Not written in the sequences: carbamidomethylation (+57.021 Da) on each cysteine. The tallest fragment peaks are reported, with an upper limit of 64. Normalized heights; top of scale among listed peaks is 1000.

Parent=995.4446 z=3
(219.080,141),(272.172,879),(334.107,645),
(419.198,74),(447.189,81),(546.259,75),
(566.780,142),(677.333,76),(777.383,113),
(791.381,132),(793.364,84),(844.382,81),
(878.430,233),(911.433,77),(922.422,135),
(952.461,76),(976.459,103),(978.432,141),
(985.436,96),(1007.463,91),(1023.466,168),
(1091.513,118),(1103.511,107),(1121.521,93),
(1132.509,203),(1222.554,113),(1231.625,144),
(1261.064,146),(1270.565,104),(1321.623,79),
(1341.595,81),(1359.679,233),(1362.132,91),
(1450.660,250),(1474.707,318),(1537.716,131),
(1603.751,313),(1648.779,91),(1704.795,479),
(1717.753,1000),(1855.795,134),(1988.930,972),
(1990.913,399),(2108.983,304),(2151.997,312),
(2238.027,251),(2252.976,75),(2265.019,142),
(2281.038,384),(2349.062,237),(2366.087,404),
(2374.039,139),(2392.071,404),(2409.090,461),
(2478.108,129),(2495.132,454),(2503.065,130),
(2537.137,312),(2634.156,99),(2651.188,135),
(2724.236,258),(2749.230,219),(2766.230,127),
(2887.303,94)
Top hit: SMDLEQECETLREELNETNSETK[Carbamyl]R
Match confidence: 0.25
Neutral mass: 2983.312 Da
Interpreted peaks: 219.080 -> b2 | 334.107 -> b3 | 419.198 -> a4 | 447.189 -> b4 | 777.383 -> y6 | 878.430 -> y7 | 1007.463 -> y8 | 1103.511 -> y9-H2O | 1121.521 -> y9 | 1132.509 -> y18-NH3++ | 1261.064 -> y20-NH3++ | 1648.779 -> y13 | 2151.997 -> y17 | 2281.038 -> y18 | 2392.071 -> y19-NH3 | 2409.090 -> y19 | 2634.156 -> y21-NH3 | 2651.188 -> y21 | 2749.230 -> y22-NH3 | 2766.230 -> y22

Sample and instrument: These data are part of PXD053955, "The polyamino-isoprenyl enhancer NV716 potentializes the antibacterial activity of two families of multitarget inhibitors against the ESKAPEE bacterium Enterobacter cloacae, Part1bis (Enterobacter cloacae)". Sample from Enterobacter cloacae. Experimental condition: strain: ATCC 23355; material: cell lysate; extract: streptavidin enrichment of click-labelled proteins. Digest: trypsin. Acquisition instrument: Q Exactive Plus. Where isotope peaks gave a fragment's charge, it was converted to its singly charged m/z.